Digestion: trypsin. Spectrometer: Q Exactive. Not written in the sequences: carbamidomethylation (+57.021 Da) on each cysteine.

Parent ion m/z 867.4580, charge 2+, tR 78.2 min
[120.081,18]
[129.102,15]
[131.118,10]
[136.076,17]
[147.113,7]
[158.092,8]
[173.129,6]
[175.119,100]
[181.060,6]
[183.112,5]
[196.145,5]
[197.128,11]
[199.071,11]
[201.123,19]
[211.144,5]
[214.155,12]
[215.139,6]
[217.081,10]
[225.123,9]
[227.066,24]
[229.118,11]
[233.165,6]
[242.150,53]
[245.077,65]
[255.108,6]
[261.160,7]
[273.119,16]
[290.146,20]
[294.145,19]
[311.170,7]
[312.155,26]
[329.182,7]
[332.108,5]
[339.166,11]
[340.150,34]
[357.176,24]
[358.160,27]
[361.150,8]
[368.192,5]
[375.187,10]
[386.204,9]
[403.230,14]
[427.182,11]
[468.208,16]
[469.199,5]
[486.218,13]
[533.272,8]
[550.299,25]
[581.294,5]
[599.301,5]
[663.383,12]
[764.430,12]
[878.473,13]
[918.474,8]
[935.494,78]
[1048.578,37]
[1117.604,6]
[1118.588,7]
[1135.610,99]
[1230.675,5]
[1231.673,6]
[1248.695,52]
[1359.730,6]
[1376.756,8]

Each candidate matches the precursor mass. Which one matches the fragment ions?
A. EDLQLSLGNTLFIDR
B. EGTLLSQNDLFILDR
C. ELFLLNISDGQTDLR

A, EDLQLSLGNTLFIDR. b and y ions matched to peaks: 16 for A, 4 for B and 2 for C.

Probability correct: 99%
Fragment matches: 175.119 [y1], 290.146 [y2], 403.230 [y3], 550.299 [y4], 663.383 [y5], 764.430 [y6], 878.473 [y7], 935.494 [y8], 1048.578 [y9], 1135.610 [y10], 1248.695 [y11], 1376.756 [y12], 245.077 [b2], 358.160 [b3], 486.218 [b4], 599.301 [b5], 158.092 [y1-NH3], 273.119 [y2-NH3], 386.204 [y3-NH3], 533.272 [y4-NH3], 918.474 [y8-NH3], 1117.604 [y10-H2O], 1118.588 [y10-NH3], 1230.675 [y11-H2O], 1231.673 [y11-NH3], 1359.730 [y12-NH3], 227.066 [b2-H2O], 340.150 [b3-H2O], 468.208 [b4-H2O], 581.294 [b5-H2O], 217.081 [a2], 173.129 [LS-CO internal], 183.112 [LS-H2O internal], 197.128 [TL-H2O internal], 201.123 [LS internal], 214.155 [LQ-CO internal], 215.139 [TL internal], 229.118 [DL internal], 233.165 [LF-CO internal], 242.150 [LQ internal], 261.160 [LF internal], 311.170 [QLS-H2O internal], 329.182 [QLS internal], 357.176 [DLQ internal], 120.081 [imm F]